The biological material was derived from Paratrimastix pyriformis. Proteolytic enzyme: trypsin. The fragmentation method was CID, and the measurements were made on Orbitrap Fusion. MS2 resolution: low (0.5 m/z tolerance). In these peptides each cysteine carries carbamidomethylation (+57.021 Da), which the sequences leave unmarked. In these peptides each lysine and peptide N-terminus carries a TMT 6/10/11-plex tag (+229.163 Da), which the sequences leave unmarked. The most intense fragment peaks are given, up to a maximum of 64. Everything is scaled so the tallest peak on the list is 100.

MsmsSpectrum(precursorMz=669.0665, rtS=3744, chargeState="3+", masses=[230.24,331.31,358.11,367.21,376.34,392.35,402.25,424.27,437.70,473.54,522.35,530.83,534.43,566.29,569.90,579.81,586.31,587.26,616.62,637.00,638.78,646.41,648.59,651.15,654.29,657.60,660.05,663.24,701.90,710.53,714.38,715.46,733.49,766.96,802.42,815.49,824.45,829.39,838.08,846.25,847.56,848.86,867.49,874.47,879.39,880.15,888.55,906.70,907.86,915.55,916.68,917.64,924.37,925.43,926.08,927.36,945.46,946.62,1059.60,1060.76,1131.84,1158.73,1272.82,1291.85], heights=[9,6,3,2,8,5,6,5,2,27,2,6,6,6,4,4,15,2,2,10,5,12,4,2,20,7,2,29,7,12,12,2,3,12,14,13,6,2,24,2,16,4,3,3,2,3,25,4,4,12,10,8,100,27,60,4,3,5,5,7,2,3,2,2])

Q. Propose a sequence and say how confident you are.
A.
1) TAAIQCANVNKK: 99%

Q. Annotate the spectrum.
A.
331.31	b1+
376.34	y1+
402.25	b2+
424.27	y3++
473.54	b7++ or b3+
566.29	y6++
579.81	b9++
586.31	b4+
587.26	b4+ M+1
637.00	b10++
646.41	y7++
663.24	parent-H2O+++
710.53	y8++
714.38	b5+
733.49	y2+
766.96	y9++
802.42	y10++
815.49	b11++
838.08	y11++
847.56	y3+
874.47	b6+
945.46	b7+
946.62	y4+
1059.60	b8+
1060.76	y5+
1131.84	y6+
1158.73	b9+
1272.82	b10+
1291.85	y7+

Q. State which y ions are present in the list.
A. y1, y2, y3, y4, y5, y6, y7, y8, y9, y10 and y11.

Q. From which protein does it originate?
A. RNase Bm2 (PAPYR_10082, A0ABQ8U9M7), residues 220 to 231; it is shared, with other genes numbering 1.